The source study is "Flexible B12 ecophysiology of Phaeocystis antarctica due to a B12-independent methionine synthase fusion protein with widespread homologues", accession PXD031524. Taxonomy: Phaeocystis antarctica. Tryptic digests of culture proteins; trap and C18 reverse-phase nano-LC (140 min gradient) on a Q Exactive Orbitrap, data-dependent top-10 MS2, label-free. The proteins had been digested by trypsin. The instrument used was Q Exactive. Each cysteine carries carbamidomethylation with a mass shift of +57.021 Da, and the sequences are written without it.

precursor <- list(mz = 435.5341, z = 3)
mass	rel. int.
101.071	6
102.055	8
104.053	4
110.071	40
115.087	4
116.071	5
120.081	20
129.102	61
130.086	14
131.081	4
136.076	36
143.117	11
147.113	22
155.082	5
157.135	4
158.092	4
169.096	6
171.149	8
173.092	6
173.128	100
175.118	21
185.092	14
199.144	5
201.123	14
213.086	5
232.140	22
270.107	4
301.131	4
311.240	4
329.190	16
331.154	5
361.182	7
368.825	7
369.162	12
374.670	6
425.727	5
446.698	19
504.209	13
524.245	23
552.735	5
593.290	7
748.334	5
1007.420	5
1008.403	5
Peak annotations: 102.055 E immonium, 110.071 H immonium, 136.076 Y immonium, 158.092 y1-NH3, 173.128 a2, 175.118 y1, 185.092 internal PD-CO, 201.123 b2, 213.086 internal PD, 232.140 y2, 270.107 internal PDG, 301.131 internal HY, 331.154 y5(2+), 361.182 y3, 368.825 y10(3+), 374.670 y6(2+), 446.698 y8(2+), 504.209 y9(2+), 524.245 y4, 552.735 y10(2+), 748.334 y6, 1007.420 y9
Top hit: SLPDGSSHYEGR, confident
Chemical formula: C54H81N17O21
Calculated monoisotopic mass: 1303.5793 Da
Share of listed intensity explained: 61%
Bond coverage: 9 of 11
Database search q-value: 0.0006
Measured neutral mass: 1303.580 Da
Order not fixed by the main ion series: S1-L2, G5-S6